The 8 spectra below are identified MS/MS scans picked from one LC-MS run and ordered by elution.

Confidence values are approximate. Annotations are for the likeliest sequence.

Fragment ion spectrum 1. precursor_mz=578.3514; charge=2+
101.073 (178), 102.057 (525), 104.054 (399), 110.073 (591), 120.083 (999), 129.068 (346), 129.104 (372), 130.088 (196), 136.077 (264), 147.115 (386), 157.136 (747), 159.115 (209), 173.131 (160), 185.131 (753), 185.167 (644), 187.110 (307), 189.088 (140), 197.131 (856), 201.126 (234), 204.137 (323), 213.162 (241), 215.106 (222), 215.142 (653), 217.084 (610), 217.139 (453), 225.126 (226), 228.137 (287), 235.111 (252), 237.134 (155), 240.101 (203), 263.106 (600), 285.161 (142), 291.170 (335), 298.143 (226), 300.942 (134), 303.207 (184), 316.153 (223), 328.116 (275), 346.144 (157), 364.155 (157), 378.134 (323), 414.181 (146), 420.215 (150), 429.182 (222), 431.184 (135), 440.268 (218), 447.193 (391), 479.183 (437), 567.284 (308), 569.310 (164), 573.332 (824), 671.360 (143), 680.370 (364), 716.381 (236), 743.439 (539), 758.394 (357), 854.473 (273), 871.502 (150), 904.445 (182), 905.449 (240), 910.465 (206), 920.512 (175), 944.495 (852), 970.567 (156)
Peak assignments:
| m/z | ion |
|---|---|
| 147.115 | y1 +K |
| 573.332 | y5 |
| 743.439 | y7 +GI |
| 871.502 | y8 +Q |
| 970.567 | y9 +V |
| 185.131 | b2 +AI |
| 129.104 | y1-H2O |
| 130.088 | y1-NH3 |
| 854.473 | y8-NH3 |
| 157.136 | a2 |
| 101.073 | imm(Q) |
| 102.057 | imm(E) |
Peptide candidates:
#1 AIVQGIPSELK picked at isotope +1, 99%
Mods: none
Molecular formula: C52H91N13O16
Theoretical neutral mass: 1153.6707 Da

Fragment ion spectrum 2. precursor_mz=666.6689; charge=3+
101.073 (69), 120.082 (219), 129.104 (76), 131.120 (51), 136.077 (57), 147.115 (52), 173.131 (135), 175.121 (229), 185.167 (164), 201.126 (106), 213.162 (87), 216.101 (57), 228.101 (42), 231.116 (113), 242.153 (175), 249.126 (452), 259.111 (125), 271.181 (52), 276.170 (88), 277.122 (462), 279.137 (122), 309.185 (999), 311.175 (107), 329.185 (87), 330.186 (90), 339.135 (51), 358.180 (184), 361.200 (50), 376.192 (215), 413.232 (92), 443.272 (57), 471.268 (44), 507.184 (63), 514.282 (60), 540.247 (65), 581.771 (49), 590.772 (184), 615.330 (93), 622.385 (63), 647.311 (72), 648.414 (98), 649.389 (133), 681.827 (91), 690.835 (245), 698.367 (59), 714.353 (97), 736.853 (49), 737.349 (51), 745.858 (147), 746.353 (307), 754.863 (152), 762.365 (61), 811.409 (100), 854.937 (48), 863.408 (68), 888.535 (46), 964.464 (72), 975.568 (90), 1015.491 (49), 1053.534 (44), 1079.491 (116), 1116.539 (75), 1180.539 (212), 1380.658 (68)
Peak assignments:
| m/z | ion |
|---|---|
| 175.121 | y1 +R |
| 276.170 | y2 +T |
| 413.232 | y3 +H |
| 514.282 | y4 +T |
| 615.330 | y5 +T |
| 762.365 | y6 +M[+15.9949] |
| 863.408 | y7 +T |
| 964.464 | y8 +T |
| 1079.491 | y9 +D |
| 540.247 | y9^2 |
| 1180.539 | y10 +T |
| 590.772 | y10^2 |
| 647.311 | y11^2 +I |
| 1380.658 | y12 +S |
| 690.835 | y12^2 |
| 754.863 | y13^2 +Q |
| 811.409 | y14^2 +I |
| 277.122 | b2 +EF |
| 376.192 | b3 +V |
| 698.367 | y6-CH4SO |
| 1015.491 | y9-CH4SO |
| 1116.539 | y10-CH4SO |
| 581.771 | y10-H2O^2 |
| 681.827 | y12-H2O^2 |
| 745.858 | y13-H2O^2 |
| 746.353 | y13-NH3^2 |
| 259.111 | b2-H2O |
| 358.180 | b3-H2O |
| 471.268 | b4-H2O |
| 249.126 | a2 |
| 173.131 | int. SI-CO |
| 185.167 | int. VI-CO |
| 201.126 | int. SI |
| 213.162 | int. VI |
| 216.101 | int. QS |
| 242.153 | int. IQ |
| 311.175 | int. IQS-H2O |
| 329.185 | int. IQS |
| 101.073 | imm(Q) |
| 120.082 | imm(F) |
Peptide candidates:
#1 EFVIQSITDTTM[+15.9949]TTHTR picked at isotope +1, 99%
Mods: oxidation on M12
Molecular formula: C84H137N23O31S
Theoretical neutral mass: 1995.9572 Da
Taxon: Leuconostoc gelidum

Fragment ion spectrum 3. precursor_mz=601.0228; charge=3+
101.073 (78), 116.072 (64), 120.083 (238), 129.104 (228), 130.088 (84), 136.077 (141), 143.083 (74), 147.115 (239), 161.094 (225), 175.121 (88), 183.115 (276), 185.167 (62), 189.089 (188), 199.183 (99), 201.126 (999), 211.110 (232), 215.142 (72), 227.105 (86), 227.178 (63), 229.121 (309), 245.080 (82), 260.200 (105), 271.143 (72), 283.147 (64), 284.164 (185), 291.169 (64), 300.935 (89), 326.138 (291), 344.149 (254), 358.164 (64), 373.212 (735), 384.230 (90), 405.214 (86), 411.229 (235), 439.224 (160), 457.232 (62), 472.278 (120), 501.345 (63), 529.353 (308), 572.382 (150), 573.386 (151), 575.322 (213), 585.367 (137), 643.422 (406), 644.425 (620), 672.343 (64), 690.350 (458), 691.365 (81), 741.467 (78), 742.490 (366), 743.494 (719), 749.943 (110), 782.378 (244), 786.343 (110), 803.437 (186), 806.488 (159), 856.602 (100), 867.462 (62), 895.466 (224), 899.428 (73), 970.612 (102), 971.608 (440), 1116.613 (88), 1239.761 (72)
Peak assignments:
| m/z | ion |
|---|---|
| 147.115 | y1 +K |
| 373.212 | y3 +PE |
| 472.278 | y4 +V |
| 585.367 | y5 +L |
| 741.467 | y7 +GV |
| 749.943 | y13^2 |
| 806.488 | y14^2 +L |
| 189.089 | b2 +TS |
| 1116.613 | b10 |
| 129.104 | y1-H2O |
| 130.088 | y1-NH3 |
| 284.164 | b3-H2O |
| 161.094 | a2 |
| 136.077 | imm(Y) |
Peptide candidates:
#1 TSLLRPYLDGVLVPEK picked at isotope +1, 90%
Mods: none
Molecular formula: C83H138N20O24
Theoretical neutral mass: 1799.0193 Da

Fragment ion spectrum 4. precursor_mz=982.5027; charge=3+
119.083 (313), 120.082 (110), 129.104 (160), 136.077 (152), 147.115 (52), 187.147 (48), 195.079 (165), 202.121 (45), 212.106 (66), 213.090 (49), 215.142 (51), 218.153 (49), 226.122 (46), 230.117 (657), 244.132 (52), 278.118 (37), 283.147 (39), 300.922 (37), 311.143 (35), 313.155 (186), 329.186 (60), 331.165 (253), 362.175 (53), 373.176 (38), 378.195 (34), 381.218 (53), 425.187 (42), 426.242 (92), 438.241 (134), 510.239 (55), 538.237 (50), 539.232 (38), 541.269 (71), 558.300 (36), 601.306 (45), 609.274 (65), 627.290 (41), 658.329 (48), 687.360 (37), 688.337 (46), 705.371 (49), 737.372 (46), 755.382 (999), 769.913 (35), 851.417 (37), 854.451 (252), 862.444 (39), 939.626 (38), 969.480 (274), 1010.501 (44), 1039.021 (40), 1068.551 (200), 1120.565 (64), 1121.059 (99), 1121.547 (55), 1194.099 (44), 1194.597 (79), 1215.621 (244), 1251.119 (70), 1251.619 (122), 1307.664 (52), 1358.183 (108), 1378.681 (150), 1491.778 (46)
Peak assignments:
| m/z | ion |
|---|---|
| 147.115 | y1 +K |
| 218.153 | y2 +A |
| 381.218 | y3 +Y |
| 438.241 | y4 +G |
| 601.306 | y5 +Y |
| 658.329 | y6 +G |
| 755.382 | y7 +P |
| 378.195 | y7^2 |
| 854.451 | y8 +V |
| 969.480 | y9 +D |
| 1068.551 | y10 +V |
| 1215.621 | y11 +F |
| 1378.681 | y12 +Y |
| 1491.778 | y13 +L |
| 1120.565 | y19^2 |
| 1194.099 | y20^2 +F |
| 1251.119 | y21^2 +N |
| 1307.664 | y22^2 +L |
| 1358.183 | y23^2 +T |
| 230.117 | b2 +TQ |
| 331.165 | b3 +T |
| 558.300 | b5 +LN |
| 705.371 | b6 +F |
| 129.104 | y1-H2O |
| 212.106 | b2-H2O |
| 213.090 | b2-NH3 |
| 313.155 | b3-H2O |
| 426.242 | b4-H2O |
| 541.269 | b5-NH3 |
| 687.360 | b6-H2O |
| 688.337 | b6-NH3 |
| 202.121 | a2 |
| 187.147 | int. TL-CO |
| 215.142 | int. TL |
| 244.132 | int. DK |
| 278.118 | int. YN |
| 283.147 | int. FY-CO |
| 311.143 | int. FY |
| 329.186 | int. TLN |
| 362.175 | int. FVD |
| 373.176 | int. EDK |
| 425.187 | int. NFY |
| 538.237 | int. PGYGY |
| 539.232 | int. NFYN |
| 609.274 | int. PGYGYA |
| 120.082 | imm(F) |
| 136.077 | imm(Y) |
| 1121.059 | y19^2+i |
| 1194.597 | y20^2+i |
| 1251.619 | y21^2+i |
Peptide candidates:
#1 TQTLNFYNVEDKLYFVDVPGYGYAK picked at isotope +1, 99%
Mods: none
Molecular formula: C139H198N30O41
Theoretical neutral mass: 2943.4331 Da

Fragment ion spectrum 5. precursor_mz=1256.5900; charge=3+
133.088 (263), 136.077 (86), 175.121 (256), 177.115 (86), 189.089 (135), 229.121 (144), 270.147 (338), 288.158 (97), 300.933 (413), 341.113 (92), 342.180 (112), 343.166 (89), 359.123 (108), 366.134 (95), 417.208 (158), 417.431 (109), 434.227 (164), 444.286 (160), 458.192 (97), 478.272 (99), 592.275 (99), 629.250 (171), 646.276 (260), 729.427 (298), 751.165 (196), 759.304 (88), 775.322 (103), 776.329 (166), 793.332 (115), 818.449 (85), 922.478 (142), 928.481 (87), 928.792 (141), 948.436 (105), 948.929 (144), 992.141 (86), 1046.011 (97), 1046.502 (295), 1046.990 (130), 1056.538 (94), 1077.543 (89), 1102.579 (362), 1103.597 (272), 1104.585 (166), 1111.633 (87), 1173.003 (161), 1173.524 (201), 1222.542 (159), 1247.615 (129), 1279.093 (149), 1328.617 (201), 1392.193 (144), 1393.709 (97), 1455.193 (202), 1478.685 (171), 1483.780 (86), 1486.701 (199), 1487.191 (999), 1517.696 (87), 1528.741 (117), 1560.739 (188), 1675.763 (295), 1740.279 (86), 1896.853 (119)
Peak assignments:
| m/z | ion |
|---|---|
| 175.121 | y1 +R |
| 922.478 | y7 |
| 1896.853 | y15 |
| 948.929 | y15^2 |
| 1173.003 | y19^2 |
| 1222.542 | y20^2 +V |
| 1279.093 | y21^2 +L |
| 1328.617 | y22^2 +V |
| 1487.191 | y25^2 +PGY |
| 1560.739 | y26^2 +F |
| 189.089 | b2 +TS |
| 288.158 | b3 +V |
| 417.208 | b4 +E |
| 646.276 | b6 +ND |
| 793.332 | b7 +F |
| 1455.193 | y25-CH4SO^2 |
| 1478.685 | y25-NH3^2 |
| 270.147 | b3-H2O |
| 629.250 | b6-NH3 |
| 775.322 | b7-H2O |
| 776.329 | b7-NH3 |
| 341.113 | int. END-H2O |
| 343.166 | int. VEN |
| 359.123 | int. END |
| 458.192 | int. VEND |
| 136.077 | imm(Y) |
Peptide candidates:
#1 TSVENDFPGYVLVEM[+15.9949]ATPHDYN[+0.9840]MTDEAWYVVR picked at isotope +2, 90%
Mods: oxidation on M15 and deamidation on N22
Molecular formula: C168H241N39O56S2
Theoretical neutral mass: 3764.6651 Da

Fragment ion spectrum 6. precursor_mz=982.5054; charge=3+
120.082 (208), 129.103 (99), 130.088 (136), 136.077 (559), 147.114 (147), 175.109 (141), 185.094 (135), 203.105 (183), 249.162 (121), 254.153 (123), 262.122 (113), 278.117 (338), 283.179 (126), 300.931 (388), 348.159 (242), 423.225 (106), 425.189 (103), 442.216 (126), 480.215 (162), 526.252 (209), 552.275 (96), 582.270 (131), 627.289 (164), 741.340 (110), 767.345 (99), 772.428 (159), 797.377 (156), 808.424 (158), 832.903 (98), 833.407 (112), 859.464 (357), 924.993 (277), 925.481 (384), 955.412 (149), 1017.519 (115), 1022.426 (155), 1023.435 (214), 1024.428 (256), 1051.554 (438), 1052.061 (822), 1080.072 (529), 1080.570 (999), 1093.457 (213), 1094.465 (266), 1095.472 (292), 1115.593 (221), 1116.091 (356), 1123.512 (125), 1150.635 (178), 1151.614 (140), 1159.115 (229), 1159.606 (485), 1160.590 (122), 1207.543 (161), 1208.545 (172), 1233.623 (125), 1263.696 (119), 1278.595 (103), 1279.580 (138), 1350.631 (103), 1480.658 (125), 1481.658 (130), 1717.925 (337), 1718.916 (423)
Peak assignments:
| m/z | ion |
|---|---|
| 147.114 | y1 +K |
| 423.225 | y3 +FE |
| 552.275 | y4 +E |
| 808.424 | y6 +KQ |
| 1150.635 | y9 +TQI |
| 1263.696 | y10 +I |
| 1717.925 | y14 |
| 859.464 | y14^2 |
| 924.993 | y15^2 +M |
| 1051.554 | y18^2 +PGV |
| 1080.072 | y19^2 +G |
| 1115.593 | y20^2 +A |
| 1159.115 | y21^2 +S |
| 203.105 | b2 +TT |
| 480.215 | b4 +YN |
| 627.289 | b5 +F |
| 129.103 | y1-H2O |
| 130.088 | y1-NH3 |
| 185.094 | b2-H2O |
| 348.159 | b3-H2O |
| 767.345 | b7-H2O |
| 1208.545 | b12-H2O |
| 175.109 | a2 |
| 254.153 | int. PGV |
| 425.189 | int. YNF |
| 120.082 | imm(F) |
| 136.077 | imm(Y) |
| 1052.061 | y18^2+i |
| 1080.570 | y19^2+i |
| 1116.091 | y20^2+i |
| 1718.916 | y14+i |
Peptide candidates:
#1 TTYNFSAGPGVMPEEVITQIKQEFEK picked at isotope +2, 90%
Mods: none
Molecular formula: C132H203N31O43S
Theoretical neutral mass: 2942.4372 Da

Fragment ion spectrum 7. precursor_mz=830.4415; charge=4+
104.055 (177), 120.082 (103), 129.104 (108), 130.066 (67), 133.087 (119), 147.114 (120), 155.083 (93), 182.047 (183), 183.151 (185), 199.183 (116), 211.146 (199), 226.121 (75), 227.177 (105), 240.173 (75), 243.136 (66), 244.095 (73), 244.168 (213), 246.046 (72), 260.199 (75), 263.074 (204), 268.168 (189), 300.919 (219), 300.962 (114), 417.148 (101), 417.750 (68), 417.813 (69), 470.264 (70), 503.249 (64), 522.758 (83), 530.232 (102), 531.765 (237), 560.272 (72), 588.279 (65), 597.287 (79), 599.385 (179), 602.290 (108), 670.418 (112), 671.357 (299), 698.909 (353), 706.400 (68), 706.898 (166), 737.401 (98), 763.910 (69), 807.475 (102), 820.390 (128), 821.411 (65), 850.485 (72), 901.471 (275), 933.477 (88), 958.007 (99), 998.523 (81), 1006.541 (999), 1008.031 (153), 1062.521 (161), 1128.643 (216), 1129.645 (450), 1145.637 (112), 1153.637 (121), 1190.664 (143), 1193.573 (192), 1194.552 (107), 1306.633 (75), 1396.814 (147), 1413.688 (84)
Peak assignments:
| m/z | ion |
|---|---|
| 147.114 | y1 +K |
| 260.199 | y2 +L |
| 599.385 | y5 +PEI |
| 670.418 | y6 +A |
| 807.475 | y7 +H |
| 901.471 | y15^2 |
| 958.007 | y16^2 +L |
| 1006.541 | y17^2 +P |
| 671.357 | y17^3 |
| 560.272 | b5 |
| 820.390 | b7 +PY |
| 933.477 | b8 +I |
| 1062.521 | b9 +E |
| 531.765 | b9^2 |
| 1193.573 | b10 +M |
| 597.287 | b10^2 |
| 1306.633 | b11 +I |
| 129.104 | y1-H2O |
| 522.758 | b9-H2O^2 |
| 588.279 | b10-H2O^2 |
| 183.151 | int. IP-CO |
| 199.183 | int. IL-CO |
| 211.146 | int. IP |
| 227.177 | int. IL |
| 243.136 | int. IE |
| 602.290 | int. PLFED |
| 104.055 | imm(M) |
| 120.082 | imm(F) |
Peptide candidates:
#1 TDKNTPYIEMIPLFEDFNTQLHAPEILK picked at isotope +1, 90%
Mods: none
Molecular formula: C152H233N35O46S
Theoretical neutral mass: 3316.6690 Da

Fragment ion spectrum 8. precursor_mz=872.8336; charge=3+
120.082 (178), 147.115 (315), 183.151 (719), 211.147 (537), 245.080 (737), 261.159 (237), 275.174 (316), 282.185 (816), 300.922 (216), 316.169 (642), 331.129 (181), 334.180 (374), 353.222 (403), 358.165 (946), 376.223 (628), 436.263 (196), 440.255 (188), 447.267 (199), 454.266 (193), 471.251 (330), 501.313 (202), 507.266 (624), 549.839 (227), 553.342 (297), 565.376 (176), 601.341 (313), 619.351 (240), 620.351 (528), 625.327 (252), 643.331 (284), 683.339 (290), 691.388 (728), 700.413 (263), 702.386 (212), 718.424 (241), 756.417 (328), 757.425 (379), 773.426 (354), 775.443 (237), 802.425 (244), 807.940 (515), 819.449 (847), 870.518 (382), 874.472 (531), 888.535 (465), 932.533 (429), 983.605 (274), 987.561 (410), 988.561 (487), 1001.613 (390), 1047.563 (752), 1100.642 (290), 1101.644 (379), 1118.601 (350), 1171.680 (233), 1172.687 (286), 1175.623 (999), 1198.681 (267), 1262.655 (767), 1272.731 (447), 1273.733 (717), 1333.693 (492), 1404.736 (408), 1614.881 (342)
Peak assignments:
| m/z | ion |
|---|---|
| 147.115 | y1 +K |
| 275.174 | y3 +GA |
| 376.223 | y4 +T |
| 507.266 | y5 +M |
| 620.351 | y6 +L |
| 691.388 | y7 +A |
| 819.449 | y8 +Q |
| 932.533 | y9 +I |
| 1047.563 | y10 +D |
| 1118.601 | y11 +A |
| 1175.623 | y12 +G |
| 1262.655 | y13 +S |
| 1333.693 | y14 +A |
| 1404.736 | y15 +A |
| 1614.881 | y17 +PI |
| 807.940 | y17^2 |
| 334.180 | b3 +FSV |
| 447.267 | b4 +L |
| 619.351 | b6 +TA |
| 718.424 | b7 +V |
| 775.443 | b8 +G |
| 888.535 | b9 +L |
| 1001.613 | b10 +L |
| 802.425 | y8-NH3 |
| 316.169 | b3-H2O |
| 601.341 | b6-H2O |
| 700.413 | b7-H2O |
| 870.518 | b9-H2O |
| 983.605 | b10-H2O |
| 183.151 | int. LP-CO |
| 211.147 | int. LP |
| 282.185 | int. PIA |
| 331.129 | int. SGAD |
| 353.222 | int. PIAA |
| 440.255 | int. PIAAS |
| 120.082 | imm(F) |
Peptide candidates:
#1 FSVLTAVGLLPIAASGADIQALMTGAK picked at isotope +1, 99%
Mods: none
Molecular formula: C118H199N29O35S
Theoretical neutral mass: 2614.4404 Da

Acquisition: Sample details: material: bacterial cells; medium: meat simulation medium; time: exponential growth phase. Enzyme: trypsin. The instrument was Q Exactive HF-X, and the fragmentation method was HCD.